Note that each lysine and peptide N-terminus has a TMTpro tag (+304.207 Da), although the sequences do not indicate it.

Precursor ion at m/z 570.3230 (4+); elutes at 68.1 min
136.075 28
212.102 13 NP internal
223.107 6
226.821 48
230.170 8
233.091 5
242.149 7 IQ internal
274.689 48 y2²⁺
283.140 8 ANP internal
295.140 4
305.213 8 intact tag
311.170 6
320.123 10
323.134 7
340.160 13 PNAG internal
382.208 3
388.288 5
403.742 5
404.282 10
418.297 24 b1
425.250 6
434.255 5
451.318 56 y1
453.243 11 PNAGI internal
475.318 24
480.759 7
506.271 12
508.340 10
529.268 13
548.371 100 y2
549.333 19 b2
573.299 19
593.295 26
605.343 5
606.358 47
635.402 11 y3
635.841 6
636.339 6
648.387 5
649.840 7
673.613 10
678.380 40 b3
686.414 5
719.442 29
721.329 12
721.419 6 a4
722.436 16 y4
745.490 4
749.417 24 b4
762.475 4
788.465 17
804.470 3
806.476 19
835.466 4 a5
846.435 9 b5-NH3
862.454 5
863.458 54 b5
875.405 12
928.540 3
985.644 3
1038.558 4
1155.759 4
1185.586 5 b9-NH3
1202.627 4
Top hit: LMEANPNAGIIQSSPK (prob. 0.99)
Modifications: only the fixed ones
Monoisotopic mass: 2277.2648 Da
Precursor error: -0.8 ppm
Matched intensity: 50%
Cleavages seen: 9 of 15
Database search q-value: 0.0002
Order not fixed by the main ion series: P6-Q12

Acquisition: Proteolytic enzyme: trypsin. The instrument used was Orbitrap Fusion Lumos.